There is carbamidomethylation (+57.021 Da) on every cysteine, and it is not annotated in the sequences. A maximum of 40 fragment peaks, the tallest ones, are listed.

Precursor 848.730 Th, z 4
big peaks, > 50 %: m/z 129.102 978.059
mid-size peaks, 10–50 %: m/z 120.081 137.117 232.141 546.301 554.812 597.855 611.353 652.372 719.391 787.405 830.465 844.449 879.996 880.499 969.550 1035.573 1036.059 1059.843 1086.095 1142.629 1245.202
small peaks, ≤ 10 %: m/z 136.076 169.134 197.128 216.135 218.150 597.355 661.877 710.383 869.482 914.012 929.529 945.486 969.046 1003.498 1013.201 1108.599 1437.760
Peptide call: KVKKYEQGFITDPVVLSPKDRVRDVFEAK (fairly high, 90%)
Formula: C155H251N41O44; Calculated monoisotopic mass: 3390.8664 Da; Share of listed intensity explained: 75%; Bond coverage: 8 of 28; Protein match: Inosine-5'-monophosphate dehydrogenase 2 (IMPDH2, P12268); Location: 106-134; Organism: Homo sapiens; Order not shown by the fragments: K1-F9, L16-E27, A28-K29
Ions assigned: 120.08 is F immonium, 129.10 is y1-H2O+, 136.08 is Y immonium, 169.13 is int(PV-CO), 197.13 is int(PV), 218.15 is y2+, 546.30 is b9-NH3++, 554.81 is b9++, 611.35 is b10++, 652.37 is y17+++, 661.88 is b11++, 710.38 is b12-H2O++, 719.39 is b12++, 830.47 is y14++, 880.00 is y15++, 880.50 is y15++ isotope, 929.53 is y16++, 969.05 is y17-H2O++, 969.55 is y17-NH3++, 978.06 is y17++, 1035.57 is y18++, 1086.10 is y19++, 1108.60 is b9+, 1142.63 is y20++, 1437.76 is b12+

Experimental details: Taxon: Homo sapiens. Conditions of this sample: material: cell lysate; method: SILAC, Q Exactive; silac pair: MCF-10A vs MCF-7. Peptides were produced with trypsin as the protease. The data were collected using HCD fragmentation.